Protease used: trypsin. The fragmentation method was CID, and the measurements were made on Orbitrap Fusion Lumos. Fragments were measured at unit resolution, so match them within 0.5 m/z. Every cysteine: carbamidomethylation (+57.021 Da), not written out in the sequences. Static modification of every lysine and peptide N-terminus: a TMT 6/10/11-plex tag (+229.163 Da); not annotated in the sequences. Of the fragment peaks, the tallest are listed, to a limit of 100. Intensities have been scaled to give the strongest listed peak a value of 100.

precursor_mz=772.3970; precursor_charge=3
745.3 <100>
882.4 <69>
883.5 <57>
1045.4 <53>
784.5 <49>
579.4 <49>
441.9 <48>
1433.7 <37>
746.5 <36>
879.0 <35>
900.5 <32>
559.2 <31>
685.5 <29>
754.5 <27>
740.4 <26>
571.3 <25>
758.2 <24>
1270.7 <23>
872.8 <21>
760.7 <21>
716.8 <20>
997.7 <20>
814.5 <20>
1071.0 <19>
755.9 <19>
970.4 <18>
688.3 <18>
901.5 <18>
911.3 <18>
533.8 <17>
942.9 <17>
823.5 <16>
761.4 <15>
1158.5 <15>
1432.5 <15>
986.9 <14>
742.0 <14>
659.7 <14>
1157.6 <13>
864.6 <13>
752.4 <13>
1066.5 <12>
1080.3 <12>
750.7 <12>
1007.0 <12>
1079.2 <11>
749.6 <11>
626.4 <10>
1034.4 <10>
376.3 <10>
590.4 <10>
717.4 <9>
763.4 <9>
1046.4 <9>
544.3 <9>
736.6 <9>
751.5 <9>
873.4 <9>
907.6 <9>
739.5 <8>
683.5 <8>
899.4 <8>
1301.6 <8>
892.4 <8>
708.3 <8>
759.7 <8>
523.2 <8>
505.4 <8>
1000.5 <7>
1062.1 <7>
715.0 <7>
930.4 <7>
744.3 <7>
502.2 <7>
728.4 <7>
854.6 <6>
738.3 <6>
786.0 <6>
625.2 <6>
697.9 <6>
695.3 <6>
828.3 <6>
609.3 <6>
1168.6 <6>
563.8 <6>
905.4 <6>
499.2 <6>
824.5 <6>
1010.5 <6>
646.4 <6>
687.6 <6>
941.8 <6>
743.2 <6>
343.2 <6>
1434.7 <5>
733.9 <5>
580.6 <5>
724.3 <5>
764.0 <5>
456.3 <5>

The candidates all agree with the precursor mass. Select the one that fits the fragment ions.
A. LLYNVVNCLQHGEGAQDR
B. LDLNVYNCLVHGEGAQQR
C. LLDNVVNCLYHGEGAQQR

The answer is C.

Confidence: confident, 99%
Labelled peaks: y4 502.2, y5 559.2, y6 688.3, y7 745.3, y8 882.4, y8++ 441.9, y9 1045.4, y9++ 523.2, y10 1158.5, y11++ 659.7, y12 1432.5, y12++ 716.8, y15++ 872.8, y16++ 930.4, y17++ 986.9, b1 343.2, b2 456.3, b3 571.3, b4 685.5, b5 784.5, b7 997.7, b8 1157.6, b9 1270.7, b10 1433.7, b11++ 786.0, b12++ 814.5, b13++ 879.0, b14++ 907.6, b15++ 942.9, b16++ 1007.0, b17++ 1071.0, b17-H2O++ 1062.1, b8++ or y10++ 579.4, y9 isotope 1046.4, b10 isotope 1434.7